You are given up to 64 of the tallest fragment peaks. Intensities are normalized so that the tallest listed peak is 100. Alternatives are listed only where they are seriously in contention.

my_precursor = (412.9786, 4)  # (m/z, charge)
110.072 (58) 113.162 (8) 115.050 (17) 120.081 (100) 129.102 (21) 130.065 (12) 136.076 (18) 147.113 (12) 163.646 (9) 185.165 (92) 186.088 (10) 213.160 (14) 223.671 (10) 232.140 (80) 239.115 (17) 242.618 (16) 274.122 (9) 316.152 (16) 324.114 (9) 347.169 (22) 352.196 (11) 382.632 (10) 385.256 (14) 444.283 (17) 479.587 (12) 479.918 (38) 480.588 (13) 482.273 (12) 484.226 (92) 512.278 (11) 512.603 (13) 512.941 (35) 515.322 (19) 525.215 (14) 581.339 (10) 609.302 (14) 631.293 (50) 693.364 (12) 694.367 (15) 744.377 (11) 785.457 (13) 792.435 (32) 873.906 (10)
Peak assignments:
232.140	y2 +GR
347.169	y3 +D
484.226	y4 +H
242.618	y4^2+
631.293	y5 +F
316.152	y5^2+
744.377	y6 +L
479.587	y12^3+
512.603	y13^3+ +V
213.160	b2 +IV
185.165	a2
482.273	VRPE internal
110.072	Imm-H
120.081	Imm-F
Peptide matches:
1. IVVRPEPNLFHDGR, confident
Molecular formula: C74H117N23O20 | Explained intensity: 57% | Observed mass: 1647.885 Da | Stretches of unproven order: V3-N8, G13-R14

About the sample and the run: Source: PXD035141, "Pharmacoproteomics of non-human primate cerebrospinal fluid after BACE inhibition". Material from Macaca mulatta was analysed. Experimental condition: material: cerebrospinal fluid. Cleaved with trypsin. The instrument was Q Exactive, and the fragmentation method was HCD.